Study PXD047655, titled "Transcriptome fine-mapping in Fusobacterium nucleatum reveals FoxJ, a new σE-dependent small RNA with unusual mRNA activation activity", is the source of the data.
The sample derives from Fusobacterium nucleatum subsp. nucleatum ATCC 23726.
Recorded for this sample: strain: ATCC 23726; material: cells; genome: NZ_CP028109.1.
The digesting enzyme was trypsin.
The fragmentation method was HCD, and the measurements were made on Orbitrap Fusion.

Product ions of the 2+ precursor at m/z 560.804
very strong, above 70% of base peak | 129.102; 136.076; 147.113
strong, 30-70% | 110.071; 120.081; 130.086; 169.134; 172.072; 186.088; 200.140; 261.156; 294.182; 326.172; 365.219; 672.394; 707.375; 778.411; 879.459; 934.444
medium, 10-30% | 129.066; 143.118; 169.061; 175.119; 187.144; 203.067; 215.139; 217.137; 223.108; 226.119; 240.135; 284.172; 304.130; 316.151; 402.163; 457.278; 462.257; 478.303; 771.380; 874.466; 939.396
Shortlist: {"AGLTANDIAFK": "99%"}
PTMs: none
Molecular formula: C50H81N13O16
Monoisotopic mass: 1119.5924 Da
Labelled peaks: 129.10 is y1-H2O | 147.11 is y1 | 879.46 is y8 | 778.41 is y7 | 365.22 is y3 | 120.08 is F immonium | 130.09 is y1-NH3 | 294.18 is y2 | 707.38 is y6 | 478.30 is y4 | 129.07 is b2 | 402.16 is int. TAND